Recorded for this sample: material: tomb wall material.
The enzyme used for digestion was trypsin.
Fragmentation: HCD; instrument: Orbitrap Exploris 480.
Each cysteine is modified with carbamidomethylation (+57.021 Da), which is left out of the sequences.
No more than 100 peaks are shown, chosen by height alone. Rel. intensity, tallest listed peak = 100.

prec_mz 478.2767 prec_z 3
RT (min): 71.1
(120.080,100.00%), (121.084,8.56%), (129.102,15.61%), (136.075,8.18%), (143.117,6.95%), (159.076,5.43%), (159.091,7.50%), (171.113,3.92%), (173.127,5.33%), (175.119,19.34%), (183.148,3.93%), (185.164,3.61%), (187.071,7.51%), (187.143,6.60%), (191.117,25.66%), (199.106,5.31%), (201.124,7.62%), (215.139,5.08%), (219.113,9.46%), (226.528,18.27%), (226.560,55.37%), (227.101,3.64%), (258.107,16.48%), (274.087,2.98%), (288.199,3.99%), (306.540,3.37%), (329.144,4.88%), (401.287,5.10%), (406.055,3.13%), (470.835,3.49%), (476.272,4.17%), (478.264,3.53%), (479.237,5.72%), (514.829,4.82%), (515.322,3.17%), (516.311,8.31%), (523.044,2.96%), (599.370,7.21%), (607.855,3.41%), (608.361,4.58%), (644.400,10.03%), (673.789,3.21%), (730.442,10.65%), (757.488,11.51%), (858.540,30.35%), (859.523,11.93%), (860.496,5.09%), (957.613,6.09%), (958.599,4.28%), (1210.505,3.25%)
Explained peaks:
mz,ion
175.12,y1 +R
288.20,y2 +L
401.29,y3 +I
516.31,y4 +D
644.40,y5 +K
757.49,y6 +L
858.54,y7 +T
957.61,y8 +V
514.83,y9^2 +A
607.86,y11^2 +AD
219.11,b2 +FA
191.12,a2
143.12,int. AV-CO
159.08,int. AD-CO
171.11,int. AV
173.13,int. VT-CO
187.07,int. AD
187.14,int. TL-CO
201.12,int. VT
215.14,int. TL
258.11,int. AAD
329.14,int. AADA
120.08,immonium F
121.08,immonium F M+1
608.36,y11^2 M+1
Top candidate: FAADAVTLKDILR [99%]
PTMs: none | Monoisotopic mass: 1431.8086 Da | Precursor mass error: -0.2 ppm | Matched intensity: 62% | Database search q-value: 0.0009 | Precursor neutral mass: 1431.808 Da